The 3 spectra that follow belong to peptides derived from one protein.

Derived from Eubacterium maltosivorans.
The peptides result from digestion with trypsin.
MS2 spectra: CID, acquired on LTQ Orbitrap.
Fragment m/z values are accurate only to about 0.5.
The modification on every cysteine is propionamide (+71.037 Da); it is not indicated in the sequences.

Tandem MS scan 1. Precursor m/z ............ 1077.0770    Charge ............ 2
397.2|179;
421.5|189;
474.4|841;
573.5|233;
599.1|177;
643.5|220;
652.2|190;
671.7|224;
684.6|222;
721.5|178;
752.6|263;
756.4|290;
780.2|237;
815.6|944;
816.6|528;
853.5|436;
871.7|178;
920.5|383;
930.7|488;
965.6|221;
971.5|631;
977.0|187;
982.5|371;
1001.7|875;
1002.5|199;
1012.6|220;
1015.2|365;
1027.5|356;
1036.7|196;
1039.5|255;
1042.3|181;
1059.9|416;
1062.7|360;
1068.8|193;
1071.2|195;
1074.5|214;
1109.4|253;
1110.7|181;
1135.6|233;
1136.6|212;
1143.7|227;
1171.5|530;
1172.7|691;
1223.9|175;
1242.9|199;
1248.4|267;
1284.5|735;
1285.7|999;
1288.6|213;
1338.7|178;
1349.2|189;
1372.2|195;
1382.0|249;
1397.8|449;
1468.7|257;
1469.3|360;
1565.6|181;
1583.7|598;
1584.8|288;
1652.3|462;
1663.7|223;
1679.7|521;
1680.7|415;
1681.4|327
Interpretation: AEIANADAIIVAADKNVPMAR, 0.99
Annotation: {"y4": 474.4, "y5": 573.5, "b8": 756.4, "y7": 815.6, "y7 iso1": 816.6, "y18^2": 920.5, "y8": 930.7, "y19^2": 977.0, "b10": 982.5, "y9": 1001.7, "y9 iso1": 1002.5, "b12-NH3": 1135.6, "b12-NH3 iso1": 1136.6, "y11": 1171.5, "b13": 1223.9, "y12": 1284.5, "b14": 1338.7, "y13": 1397.8, "y14": 1468.7, "y15": 1583.7, "y15 iso1": 1584.8, "b17": 1679.7, "b17 iso1": 1680.7}

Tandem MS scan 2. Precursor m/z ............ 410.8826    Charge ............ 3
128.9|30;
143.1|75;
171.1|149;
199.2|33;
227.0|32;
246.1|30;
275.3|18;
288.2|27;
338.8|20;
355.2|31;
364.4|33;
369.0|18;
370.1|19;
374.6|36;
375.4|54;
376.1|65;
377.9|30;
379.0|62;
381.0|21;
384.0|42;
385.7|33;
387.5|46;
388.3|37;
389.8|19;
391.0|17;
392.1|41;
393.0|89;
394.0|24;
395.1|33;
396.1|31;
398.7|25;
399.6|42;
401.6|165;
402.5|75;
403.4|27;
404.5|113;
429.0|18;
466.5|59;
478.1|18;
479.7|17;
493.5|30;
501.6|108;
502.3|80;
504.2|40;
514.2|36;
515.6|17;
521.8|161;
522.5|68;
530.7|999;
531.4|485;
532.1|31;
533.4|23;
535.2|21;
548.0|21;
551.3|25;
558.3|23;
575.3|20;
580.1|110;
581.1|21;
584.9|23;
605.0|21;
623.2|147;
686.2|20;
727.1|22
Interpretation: AVEKVEAEEAR, 0.99
Annotation: {"a2": 143.1, "b2": 171.1, "y2": 246.1, "y5^2": 288.2, "y7-H2O^2": 393.0, "y4": 504.2, "y9-H2O^2": 521.8, "y9^2": 530.7, "y5": 575.3, "y10^2": 580.1}

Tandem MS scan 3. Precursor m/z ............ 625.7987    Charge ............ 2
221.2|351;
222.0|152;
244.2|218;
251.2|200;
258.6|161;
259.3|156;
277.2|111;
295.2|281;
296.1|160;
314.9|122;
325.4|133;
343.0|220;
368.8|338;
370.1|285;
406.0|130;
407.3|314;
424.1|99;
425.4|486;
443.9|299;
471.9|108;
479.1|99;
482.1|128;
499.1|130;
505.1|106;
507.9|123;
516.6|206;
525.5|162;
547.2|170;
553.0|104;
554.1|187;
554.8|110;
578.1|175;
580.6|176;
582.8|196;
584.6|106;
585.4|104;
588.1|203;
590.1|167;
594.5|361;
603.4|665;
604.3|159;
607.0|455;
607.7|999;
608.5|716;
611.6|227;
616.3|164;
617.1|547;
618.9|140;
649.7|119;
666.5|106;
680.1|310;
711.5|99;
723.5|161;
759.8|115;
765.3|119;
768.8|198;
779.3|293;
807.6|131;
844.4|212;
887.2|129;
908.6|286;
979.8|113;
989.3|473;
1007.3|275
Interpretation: EAAAEVDTGYPK, 0.99
Annotation: {"y2": 244.2, "b4": 343.0, "y3": 407.3, "y5-H2O": 547.2, "p-H2O^2": 617.1, "y6": 680.1, "y7": 779.3, "b9": 844.4, "y8": 908.6, "b10": 1007.3}

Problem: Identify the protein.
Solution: PTS fructose transporter subunit IIC (CPZ25_008755, A0A4P9C9J8).

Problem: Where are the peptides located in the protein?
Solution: AVEKVEAEEAR (170-180), EAAAEVDTGYPK (183-194), AEIANADAIIVAADKNVPMAR (243-263).

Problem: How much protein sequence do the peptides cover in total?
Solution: 44/670 residues (7%).